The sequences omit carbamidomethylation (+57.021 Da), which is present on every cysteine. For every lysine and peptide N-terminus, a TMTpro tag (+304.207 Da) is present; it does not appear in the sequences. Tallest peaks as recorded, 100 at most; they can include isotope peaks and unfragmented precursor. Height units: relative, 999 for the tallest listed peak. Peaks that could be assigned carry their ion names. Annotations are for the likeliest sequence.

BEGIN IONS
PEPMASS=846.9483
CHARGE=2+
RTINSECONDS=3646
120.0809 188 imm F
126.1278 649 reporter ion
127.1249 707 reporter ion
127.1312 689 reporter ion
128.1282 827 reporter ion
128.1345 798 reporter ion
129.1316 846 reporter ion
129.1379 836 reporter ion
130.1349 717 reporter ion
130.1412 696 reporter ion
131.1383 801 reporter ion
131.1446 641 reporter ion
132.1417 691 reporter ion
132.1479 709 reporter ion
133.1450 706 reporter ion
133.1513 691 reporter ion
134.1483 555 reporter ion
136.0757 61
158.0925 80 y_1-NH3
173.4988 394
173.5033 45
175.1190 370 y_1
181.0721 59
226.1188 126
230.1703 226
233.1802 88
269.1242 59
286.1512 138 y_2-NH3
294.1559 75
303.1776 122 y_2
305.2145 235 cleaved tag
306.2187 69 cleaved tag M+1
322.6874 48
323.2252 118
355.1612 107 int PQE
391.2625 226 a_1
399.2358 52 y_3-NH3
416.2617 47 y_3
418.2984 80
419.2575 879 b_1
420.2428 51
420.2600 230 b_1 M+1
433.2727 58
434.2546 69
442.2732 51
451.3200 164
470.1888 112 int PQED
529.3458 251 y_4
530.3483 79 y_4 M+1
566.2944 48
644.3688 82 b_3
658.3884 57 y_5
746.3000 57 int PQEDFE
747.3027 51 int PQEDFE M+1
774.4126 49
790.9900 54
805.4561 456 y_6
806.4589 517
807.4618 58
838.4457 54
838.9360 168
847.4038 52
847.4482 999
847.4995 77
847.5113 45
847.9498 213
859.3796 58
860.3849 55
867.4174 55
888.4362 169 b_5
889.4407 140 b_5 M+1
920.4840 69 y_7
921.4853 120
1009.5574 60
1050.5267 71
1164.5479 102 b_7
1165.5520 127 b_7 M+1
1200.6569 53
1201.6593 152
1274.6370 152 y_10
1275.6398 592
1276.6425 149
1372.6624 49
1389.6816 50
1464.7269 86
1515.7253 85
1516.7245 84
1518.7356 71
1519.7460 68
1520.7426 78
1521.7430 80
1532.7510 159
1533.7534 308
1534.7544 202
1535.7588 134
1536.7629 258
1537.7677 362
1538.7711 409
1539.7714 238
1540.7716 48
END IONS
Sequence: NPQEDFELIQR
Match confidence: 99%
PTMs: only the fixed ones
Formula: C68[13C]7H118N18[15N]2O24
Mass error: +1.0 ppm
Bonds covered: 9 of 10
Protein: Mitogen-activated protein kinase kinase kinase kinase 3 (Map4k3, Q924I2)
Precursor neutral mass: 1691.882 Da
Residues the ladder does not order: P2-Q3

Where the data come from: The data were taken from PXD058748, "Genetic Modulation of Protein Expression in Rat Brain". Species of origin: Rattus norvegicus. Conditions of this sample: material: whole brain. Proteins were cut into peptides with trypsin. Spectra were acquired by HCD fragmentation; the instrument was Orbitrap Fusion.